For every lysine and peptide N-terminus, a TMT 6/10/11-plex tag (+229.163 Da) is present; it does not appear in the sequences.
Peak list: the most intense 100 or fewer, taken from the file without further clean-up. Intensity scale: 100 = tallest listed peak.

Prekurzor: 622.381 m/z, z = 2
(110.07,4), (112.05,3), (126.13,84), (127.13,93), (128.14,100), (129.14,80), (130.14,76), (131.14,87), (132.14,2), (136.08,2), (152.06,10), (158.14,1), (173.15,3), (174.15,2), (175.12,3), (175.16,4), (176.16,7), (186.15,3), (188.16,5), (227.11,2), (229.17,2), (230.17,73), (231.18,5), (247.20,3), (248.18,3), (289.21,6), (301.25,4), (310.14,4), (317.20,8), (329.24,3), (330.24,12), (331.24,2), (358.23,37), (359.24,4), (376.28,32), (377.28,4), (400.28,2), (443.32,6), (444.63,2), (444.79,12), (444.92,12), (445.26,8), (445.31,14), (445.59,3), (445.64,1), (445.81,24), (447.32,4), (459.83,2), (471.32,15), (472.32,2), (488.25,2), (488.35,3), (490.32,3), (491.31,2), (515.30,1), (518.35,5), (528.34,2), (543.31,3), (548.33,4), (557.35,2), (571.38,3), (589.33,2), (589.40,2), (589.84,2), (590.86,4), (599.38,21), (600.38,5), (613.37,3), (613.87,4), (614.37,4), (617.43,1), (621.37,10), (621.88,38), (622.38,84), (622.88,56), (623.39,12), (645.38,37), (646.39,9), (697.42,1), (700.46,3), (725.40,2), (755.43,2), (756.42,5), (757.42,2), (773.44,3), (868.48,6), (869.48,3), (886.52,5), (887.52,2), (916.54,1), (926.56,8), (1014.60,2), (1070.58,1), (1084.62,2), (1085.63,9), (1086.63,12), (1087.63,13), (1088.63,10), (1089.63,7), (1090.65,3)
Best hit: QIQPGDK
P(correct): 98%
Lower-ranked matches: -
Monoisotopic mass: 1242.7338 Da | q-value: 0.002 | Order taken from the database: none
Fragment annotation: y1 (376.28); y2 (491.31); y3 (548.33); y4 (645.38); y5 (773.44); y6 (886.52); b1 (358.23); b2 (471.32); b3 (599.38); b6 (868.48); y5-H2O (755.43); y5-NH3 (756.42); a1 (330.24); a2 (443.32); a3 (571.38); parent-H2O++ (613.37); parent-NH3++ (613.87); parent++ (622.38); cleaved tag (230.17); reporter (126.13); reporter (127.13); reporter (128.14); reporter (129.14); reporter (130.14); reporter (131.14); reporter isotope (132.14); cleaved tag isotope (231.18); a1 isotope (331.24); b1 isotope (359.24); y1 isotope (377.28); b2 isotope (472.32); b3 isotope (600.38); parent-NH3++ isotope (614.37); parent++ isotope (622.88); parent++ 2nd isotope (623.39); y4 isotope (646.39); b6 isotope (869.48); y6 isotope (887.52)

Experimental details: Proteins were cut into peptides with trypsin. Dissociation method: HCD.